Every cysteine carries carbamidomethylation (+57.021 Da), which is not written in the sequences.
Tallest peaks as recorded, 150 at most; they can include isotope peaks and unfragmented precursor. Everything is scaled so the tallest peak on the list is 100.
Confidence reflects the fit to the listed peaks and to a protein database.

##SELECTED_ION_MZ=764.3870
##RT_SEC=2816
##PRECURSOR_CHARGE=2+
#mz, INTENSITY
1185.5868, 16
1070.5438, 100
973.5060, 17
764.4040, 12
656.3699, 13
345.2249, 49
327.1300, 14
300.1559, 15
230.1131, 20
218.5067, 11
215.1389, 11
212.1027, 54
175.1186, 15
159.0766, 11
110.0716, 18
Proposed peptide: GTALDPSTEPVDGIR (confident, 99%)
Formula: C64H106N18O25; Calculated mass: 1526.7577 Da; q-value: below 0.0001; Neutral mass: 1526.759 Da
What each peak is: 1070.5438 y10, 212.1027 b3-H2O, 345.2249 y3, 230.1131 b3, 973.5060 y9, 1185.5868 y11, 300.1559 int(ALD), 175.1186 y1, 656.3699 y6, 159.0766 b2

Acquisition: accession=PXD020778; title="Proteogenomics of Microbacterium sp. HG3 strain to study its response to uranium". The specimen is from Microbacterium sp. Recorded for this sample: strain: HG3. Protein cleavage by trypsin. Measurements were performed with Q Exactive HF as the instrument.